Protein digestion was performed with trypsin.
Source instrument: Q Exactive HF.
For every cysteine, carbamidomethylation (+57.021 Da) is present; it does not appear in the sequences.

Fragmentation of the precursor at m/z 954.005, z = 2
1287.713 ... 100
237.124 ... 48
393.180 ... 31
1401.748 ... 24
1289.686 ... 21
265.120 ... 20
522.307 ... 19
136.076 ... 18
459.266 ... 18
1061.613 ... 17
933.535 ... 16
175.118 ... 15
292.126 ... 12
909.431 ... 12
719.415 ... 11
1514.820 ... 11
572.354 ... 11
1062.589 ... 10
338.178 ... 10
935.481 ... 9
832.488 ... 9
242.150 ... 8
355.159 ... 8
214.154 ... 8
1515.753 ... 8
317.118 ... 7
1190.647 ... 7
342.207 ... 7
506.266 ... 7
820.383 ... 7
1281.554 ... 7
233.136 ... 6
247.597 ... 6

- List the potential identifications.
  TYQLNPEQTLFLGGLGR
Confidence: confident

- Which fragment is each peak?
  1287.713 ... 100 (y12)
237.124 ... 48 (a2)
393.180 ... 31 (b3)
1401.748 ... 24 (y13)
1289.686 ... 21 (none)
265.120 ... 20 (b2)
522.307 ... 19 (y10-H2O^2)
136.076 ... 18 (imm Y)
459.266 ... 18 (y5)
1061.613 ... 17 (y10)
933.535 ... 16 (y9)
175.118 ... 15 (y1)
292.126 ... 12 (internal-YQ)
909.431 ... 12 (none)
719.415 ... 11 (y7)
1514.820 ... 11 (y14)
572.354 ... 11 (y6)
1062.589 ... 10 (none)
338.178 ... 10 (none)
935.481 ... 9 (none)
832.488 ... 9 (y8)
242.150 ... 8 (internal-QL)
355.159 ... 8 (internal-PEQ)
214.154 ... 8 (internal-QL-CO)
1515.753 ... 8 (none)
317.118 ... 7 (none)
1190.647 ... 7 (y11)
342.207 ... 7 (none)
506.266 ... 7 (b4)
820.383 ... 7 (none)
1281.554 ... 7 (none)
233.136 ... 6 (none)
247.597 ... 6 (none)

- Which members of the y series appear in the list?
  y1, y5, y6, y7, y8, y9, y10, y11, y12, y13 and y14.

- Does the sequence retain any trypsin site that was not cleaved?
  It has none.

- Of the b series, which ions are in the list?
  b2, b3 and b4.

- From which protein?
  GTP-binding protein (SP_1749, A0A0H2UR97), residues 251 to 267.